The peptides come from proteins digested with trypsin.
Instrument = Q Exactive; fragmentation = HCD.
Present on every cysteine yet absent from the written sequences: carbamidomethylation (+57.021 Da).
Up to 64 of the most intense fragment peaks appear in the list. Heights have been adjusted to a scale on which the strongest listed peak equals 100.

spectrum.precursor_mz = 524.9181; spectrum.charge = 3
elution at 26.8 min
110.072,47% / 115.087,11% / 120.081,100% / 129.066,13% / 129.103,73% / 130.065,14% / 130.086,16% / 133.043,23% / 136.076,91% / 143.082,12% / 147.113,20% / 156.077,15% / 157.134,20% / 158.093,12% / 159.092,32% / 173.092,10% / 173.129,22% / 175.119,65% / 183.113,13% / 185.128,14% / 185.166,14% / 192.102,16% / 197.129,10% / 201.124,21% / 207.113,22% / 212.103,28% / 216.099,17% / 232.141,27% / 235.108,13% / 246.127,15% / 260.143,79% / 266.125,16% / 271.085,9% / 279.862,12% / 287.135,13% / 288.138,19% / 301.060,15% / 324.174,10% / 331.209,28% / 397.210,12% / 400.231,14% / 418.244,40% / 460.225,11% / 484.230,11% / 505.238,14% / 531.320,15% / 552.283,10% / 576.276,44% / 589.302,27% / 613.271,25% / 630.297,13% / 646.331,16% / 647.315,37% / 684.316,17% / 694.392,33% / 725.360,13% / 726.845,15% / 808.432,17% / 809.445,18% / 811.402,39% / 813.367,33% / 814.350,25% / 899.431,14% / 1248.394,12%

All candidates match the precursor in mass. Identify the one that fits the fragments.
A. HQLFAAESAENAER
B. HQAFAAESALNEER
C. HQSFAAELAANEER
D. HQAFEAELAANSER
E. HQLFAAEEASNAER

D (HQAFEAELAANSER). Matches among the b and y ions: 2 for A, 3 for B, 2 for C, 9 for D and 4 for E.

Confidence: 99%
Ions assigned: imm(H) at 110.072, imm(F) at 120.081, y1-NH3 at 158.093, y1 at 175.119, b2 at 266.125, y2-NH3 at 287.135, b4 at 484.230, y4 at 505.238, y5 at 576.276, b5 at 613.271, y6 at 647.315, b6 at 684.316, b7 at 813.367